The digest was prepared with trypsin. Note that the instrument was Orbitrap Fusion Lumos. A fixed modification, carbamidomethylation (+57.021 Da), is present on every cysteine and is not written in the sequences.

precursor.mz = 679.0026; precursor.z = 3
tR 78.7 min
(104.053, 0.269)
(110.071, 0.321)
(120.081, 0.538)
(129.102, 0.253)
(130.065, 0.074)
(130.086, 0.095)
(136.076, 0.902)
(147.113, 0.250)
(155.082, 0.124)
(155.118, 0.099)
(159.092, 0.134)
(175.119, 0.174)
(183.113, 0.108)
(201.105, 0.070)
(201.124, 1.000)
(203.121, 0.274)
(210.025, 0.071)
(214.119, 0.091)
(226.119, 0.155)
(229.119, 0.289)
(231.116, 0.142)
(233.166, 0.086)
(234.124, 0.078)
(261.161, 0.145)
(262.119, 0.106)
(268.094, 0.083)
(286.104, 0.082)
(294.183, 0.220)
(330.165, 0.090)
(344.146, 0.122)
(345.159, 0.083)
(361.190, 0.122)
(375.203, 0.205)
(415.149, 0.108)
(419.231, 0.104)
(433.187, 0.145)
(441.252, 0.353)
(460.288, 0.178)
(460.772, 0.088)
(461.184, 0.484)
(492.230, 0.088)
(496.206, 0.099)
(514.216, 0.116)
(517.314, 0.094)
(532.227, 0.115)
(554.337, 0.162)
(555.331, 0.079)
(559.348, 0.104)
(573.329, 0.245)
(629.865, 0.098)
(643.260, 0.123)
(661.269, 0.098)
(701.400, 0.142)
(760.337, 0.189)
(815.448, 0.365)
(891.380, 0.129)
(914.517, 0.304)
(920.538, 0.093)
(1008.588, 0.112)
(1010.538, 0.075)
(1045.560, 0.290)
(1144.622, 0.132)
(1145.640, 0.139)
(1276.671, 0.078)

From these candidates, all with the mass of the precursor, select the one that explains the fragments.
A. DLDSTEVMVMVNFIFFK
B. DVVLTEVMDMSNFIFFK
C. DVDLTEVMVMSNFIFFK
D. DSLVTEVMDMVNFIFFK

Answer: A
Matching the b and y ions to the spectrum gives 15 for A, 6 for B, 6 for C and 8 for D.

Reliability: 99%
Fragment ions: 104.053 [imm. M], 120.081 [imm. F], 129.102 [y1-18], 130.086 [y1-17], 147.113 [y1], 201.124 [a2], 203.121 [int(VM-28)], 214.119 [int(VN)], 229.119 [b2], 231.116 [int(VM)], 233.166 [int(FI-28)], 234.124 [int(NF-28)], 261.161 [int(FI)], 262.119 [int(NF)], 294.183 [y2], 330.165 [int(TEV)], 344.146 [b3], 345.159 [int(MVN)], 361.190 [int(VNF)], 375.203 [int(NFI)], 441.252 [y3], 492.230 [int(MVNF)], 514.216 [b5-18], 532.227 [b5], 554.337 [y4], 643.260 [b6-18], 661.269 [b6], 701.400 [y5], 760.337 [b7], 815.448 [y6], 891.380 [b8], 914.517 [y7], 1045.560 [y8], 1144.622 [y9]